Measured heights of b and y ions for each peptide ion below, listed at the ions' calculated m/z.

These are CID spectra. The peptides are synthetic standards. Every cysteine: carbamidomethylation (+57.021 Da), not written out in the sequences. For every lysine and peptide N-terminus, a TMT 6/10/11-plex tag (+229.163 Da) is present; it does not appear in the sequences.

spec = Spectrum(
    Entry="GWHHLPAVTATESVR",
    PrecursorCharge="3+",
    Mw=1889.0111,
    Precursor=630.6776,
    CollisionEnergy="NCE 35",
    peaks={
    1030.553: (100, "y10"),
    374.198: (95, "b4²⁺"),
    430.740: (73, "b5²⁺"),
    610.330: (68, "b3"),
    431.735: (50, "y8²⁺"),
    860.473: (28, "b5"),
    515.780: (20, "y10²⁺"),
    614.843: (18, "b9²⁺"),
    763.394: (15, "y7"),
    747.389: (11, "b4"),
    572.322: (10, "y11²⁺"),
    862.463: (10, "y8"),
    361.219: (9, "y3"),
    564.319: (9, "b8²⁺"),
    591.310: (8, "y5"),
    514.785: (7, "b7²⁺"),
    662.347: (7, "y6"),
    473.271: (6, "b2"),
    858.457: (6, "b14²⁺"),
    490.262: (5, "y4"),
    765.407: (5, "b12²⁺"),
    650.362: (4, "b10²⁺"),
    933.500: (3, "y9"),
    1143.637: (3, "y11"),
    479.266: (2, "b6²⁺"),
    640.852: (2, "y12²⁺"),
    802.421: (2, "y14²⁺"),
    808.923: (2, "b13²⁺"),
    305.669: (1, "b3²⁺"),
    700.885: (1, "b11²⁺"),
    709.381: (1, "y13²⁺")
}
)

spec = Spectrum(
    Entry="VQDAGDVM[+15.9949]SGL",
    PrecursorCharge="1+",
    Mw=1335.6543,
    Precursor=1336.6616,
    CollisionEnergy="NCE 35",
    peaks={
    815.410: (100, "b6"),
    572.324: (46, "b3"),
    914.478: (43, "b7"),
    1061.513: (17, "b8"),
    1148.546: (11, "b9"),
    643.361: (9, "b4"),
    1205.567: (9, "b10"),
    457.297: (5, "b2"),
    700.383: (5, "b5"),
    1008.430: (5, "y10")
}
)

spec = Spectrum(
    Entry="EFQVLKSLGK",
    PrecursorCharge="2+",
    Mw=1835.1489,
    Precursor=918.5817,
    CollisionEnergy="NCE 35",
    peaks={
    739.479: (100, "y9²⁺"),
    634.340: (76, "b3"),
    633.413: (72, "y4"),
    1103.755: (68, "y6"),
    376.276: (65, "y1"),
    846.492: (61, "b5"),
    1203.750: (61, "b6"),
    990.671: (60, "y5"),
    733.408: (52, "b4"),
    1202.824: (40, "y7"),
    433.297: (37, "y2"),
    601.915: (35, "y7²⁺"),
    546.381: (30, "y3"),
    1477.951: (30, "y9"),
    645.895: (28, "b7²⁺"),
    1290.782: (25, "b7"),
    359.213: (23, "b1"),
    1460.888: (22, "b9"),
    506.281: (19, "b2"),
    1330.882: (19, "y8"),
    702.437: (18, "b8²⁺"),
    730.948: (17, "b9²⁺"),
    1403.866: (16, "b8"),
    665.945: (14, "y8²⁺"),
    495.839: (10, "y5²⁺"),
    552.381: (8, "y6²⁺")
}
)

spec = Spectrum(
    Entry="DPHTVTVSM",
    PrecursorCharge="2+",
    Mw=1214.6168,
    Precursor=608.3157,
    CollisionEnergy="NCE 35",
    peaks={
    345.197: (100, "b1"),
    533.790: (89, "b8²⁺"),
    440.740: (75, "b6²⁺"),
    779.425: (48, "b5"),
    871.434: (48, "y8"),
    490.274: (39, "b7²⁺"),
    390.216: (30, "b5²⁺"),
    579.309: (30, "b3"),
    237.090: (18, "y2"),
    442.250: (18, "b2"),
    437.206: (16, "y4"),
    340.682: (14, "b4²⁺"),
    536.275: (14, "y5"),
    880.473: (9, "b6"),
    680.357: (7, "b4"),
    979.541: (7, "b7"),
    436.221: (5, "y8²⁺"),
    637.323: (5, "y6"),
    336.159: (2, "y3"),
    387.694: (2, "y7²⁺")
}
)

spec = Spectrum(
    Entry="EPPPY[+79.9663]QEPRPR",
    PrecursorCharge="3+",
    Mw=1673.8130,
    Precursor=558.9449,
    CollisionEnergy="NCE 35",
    peaks={
    263.166: (100, "y4²⁺"),
    658.811: (57, "y10²⁺"),
    702.332: (53, "b9²⁺"),
    359.213: (42, "b1"),
    272.172: (27, "y2"),
    610.285: (25, "y9²⁺"),
    456.266: (18, "b2"),
    391.717: (17, "y6²⁺"),
    327.688: (13, "y5²⁺"),
    553.318: (13, "b3"),
    1150.502: (13, "b7"),
    525.326: (11, "y4"),
    650.371: (6, "b4"),
    175.119: (5, "y1"),
    893.401: (5, "b5"),
    1122.509: (5, "y8"),
    561.758: (3, "y8²⁺"),
    750.858: (3, "b10²⁺"),
    1021.459: (3, "b6"),
    1025.456: (3, "y7"),
    428.273: (2, "y3"),
    513.232: (2, "y7²⁺"),
    654.368: (2, "y5"),
    782.427: (1, "y6")
}
)

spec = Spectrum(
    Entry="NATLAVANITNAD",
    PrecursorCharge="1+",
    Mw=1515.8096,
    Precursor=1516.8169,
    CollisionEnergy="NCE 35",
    peaks={
    1383.779: (100, "b12"),
    799.488: (95, "b6"),
    1097.652: (83, "b9"),
    984.568: (73, "b8"),
    700.419: (72, "b5"),
    870.525: (55, "b7"),
    1312.742: (51, "b11"),
    629.382: (45, "b4"),
    1198.699: (27, "b10"),
    516.298: (18, "b3"),
    888.442: (2, "y9"),
    1001.526: (2, "y10")
}
)

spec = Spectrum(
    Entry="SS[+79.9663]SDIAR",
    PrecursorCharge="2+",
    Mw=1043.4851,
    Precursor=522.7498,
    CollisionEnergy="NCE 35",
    peaks={
    474.267: (100, "y4"),
    359.240: (21, "y3"),
    484.201: (13, "b2"),
    686.260: (12, "b4"),
    561.299: (9, "y5"),
    175.119: (8, "y1"),
    870.381: (6, "b6"),
    571.233: (4, "b3"),
    799.344: (4, "b5"),
    246.156: (3, "y2"),
    317.202: (2, "b1"),
    728.297: (2, "y6"),
    364.652: (1, "y6²⁺")
}
)